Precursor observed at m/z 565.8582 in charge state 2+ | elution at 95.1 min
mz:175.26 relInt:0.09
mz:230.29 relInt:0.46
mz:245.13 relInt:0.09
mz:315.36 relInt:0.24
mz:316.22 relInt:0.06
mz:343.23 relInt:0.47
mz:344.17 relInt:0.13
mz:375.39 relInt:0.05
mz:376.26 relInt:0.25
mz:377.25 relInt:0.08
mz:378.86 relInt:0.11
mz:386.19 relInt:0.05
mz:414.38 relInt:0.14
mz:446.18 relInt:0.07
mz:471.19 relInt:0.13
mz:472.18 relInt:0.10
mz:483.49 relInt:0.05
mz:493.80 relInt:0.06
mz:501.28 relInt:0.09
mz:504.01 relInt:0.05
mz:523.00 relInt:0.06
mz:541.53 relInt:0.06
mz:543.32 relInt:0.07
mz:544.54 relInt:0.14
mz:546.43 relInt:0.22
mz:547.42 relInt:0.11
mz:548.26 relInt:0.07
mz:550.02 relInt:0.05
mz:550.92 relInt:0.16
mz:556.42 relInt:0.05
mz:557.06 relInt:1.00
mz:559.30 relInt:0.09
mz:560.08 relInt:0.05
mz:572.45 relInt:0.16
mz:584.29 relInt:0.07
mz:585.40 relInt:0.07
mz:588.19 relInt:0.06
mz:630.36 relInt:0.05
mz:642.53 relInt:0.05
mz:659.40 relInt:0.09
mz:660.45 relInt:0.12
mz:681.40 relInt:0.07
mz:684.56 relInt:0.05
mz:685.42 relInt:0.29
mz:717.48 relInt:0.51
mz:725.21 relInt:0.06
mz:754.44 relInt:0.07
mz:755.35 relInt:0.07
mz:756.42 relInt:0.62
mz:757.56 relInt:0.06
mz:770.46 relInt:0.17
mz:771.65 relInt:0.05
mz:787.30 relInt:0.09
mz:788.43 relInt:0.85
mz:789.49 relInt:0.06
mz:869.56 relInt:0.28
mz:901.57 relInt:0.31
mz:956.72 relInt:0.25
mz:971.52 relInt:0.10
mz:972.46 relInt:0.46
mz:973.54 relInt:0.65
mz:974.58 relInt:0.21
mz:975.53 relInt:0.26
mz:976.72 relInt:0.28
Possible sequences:
1. [TMT6plex]-LASALALSR, probability 0.99
PTMs: a TMT 6/10/11-plex tag on the N-terminus
Mass error: -0.3 ppm
Intensity explained: 51%
Bonds covered: 8 of 8
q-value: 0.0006
Protein: Nuclear pore complex protein (PAPYR_2969, A0ABQ8UNH9)
Location: 673-681
Explained peaks: y1+ 175.26, y3+ 375.39, y4+ 446.18, y5+ 559.30, y6+ 630.36, y7+ 717.48, y8+ 788.43, b1+ 343.23, b2+ 414.38, b3+ 501.28, b4+ 572.45, b5+ 685.42, b6+ 756.42, b7+ 869.56, b8+ 956.72, y2-NH3+ 245.13, y8-H2O+ 770.46, b3-H2O+ 483.49, a1+ 315.36, a2+ 386.19, prec-H2O++ 557.06, b6+ isotope 757.56, y8-H2O+ isotope 771.65, y8+ isotope 789.49

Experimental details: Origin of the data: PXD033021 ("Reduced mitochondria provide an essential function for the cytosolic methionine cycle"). The biological source of the sample is Paratrimastix pyriformis. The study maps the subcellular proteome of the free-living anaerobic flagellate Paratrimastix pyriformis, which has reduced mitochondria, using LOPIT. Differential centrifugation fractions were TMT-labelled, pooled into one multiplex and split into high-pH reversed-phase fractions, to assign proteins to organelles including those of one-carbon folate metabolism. Conditions of this sample: material: cells; tmt channels: differential centrifugation subcellular fractions (LOPIT). Protein cleavage by trypsin. These are CID spectra acquired on Orbitrap Fusion. Fragment masses are of low resolution, good to about 0.5 m/z.